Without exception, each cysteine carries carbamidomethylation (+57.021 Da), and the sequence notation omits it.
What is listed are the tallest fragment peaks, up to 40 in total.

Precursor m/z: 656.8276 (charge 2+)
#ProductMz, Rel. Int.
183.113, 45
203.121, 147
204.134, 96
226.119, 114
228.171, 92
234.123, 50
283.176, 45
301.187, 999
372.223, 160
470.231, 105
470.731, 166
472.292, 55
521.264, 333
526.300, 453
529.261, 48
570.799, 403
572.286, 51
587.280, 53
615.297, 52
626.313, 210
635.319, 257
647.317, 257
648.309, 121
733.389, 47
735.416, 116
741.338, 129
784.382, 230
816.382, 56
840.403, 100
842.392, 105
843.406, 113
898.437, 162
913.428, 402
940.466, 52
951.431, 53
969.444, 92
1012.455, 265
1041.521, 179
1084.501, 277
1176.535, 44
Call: (+43.01)-EVKEEEPGAPGK
P(correct): 99%
Monoisotopic mass: 1311.6307 Da
Error: +7.6 ppm
Protein match: DNA ligase 1 (LIG1, P18858)
Position in protein: 242-253
Measured neutral mass: 1311.641 Da
Assigned peaks:
| m/z | ion |
|---|---|
| 301.187 | y3 |
| 526.300 | y6 |
| 570.799 | y11 2+ |
| 913.428 | y9 |
| 521.264 | y10 2+ |
| 1012.455 | b9 |
| 784.382 | y8 |
| 1041.521 | y10 |
| 372.223 | y4 |
| 648.309 | p-NH3 2+ |
| 226.119 | internal-PGA |
| 204.134 | y2 |
| 228.171 | internal-VK |
| 529.261 | b4 |
| 283.176 | y3-H2O |

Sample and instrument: Material from Homo sapiens was analysed. The sample: run type: fraction series; material: cell lysate tryptic digest; method: 2D SCX-RP UHPLC-MS/MS, short gradients; fraction: SCX 10 mM salt step. The sample was digested using trypsin. Spectra were acquired by HCD fragmentation.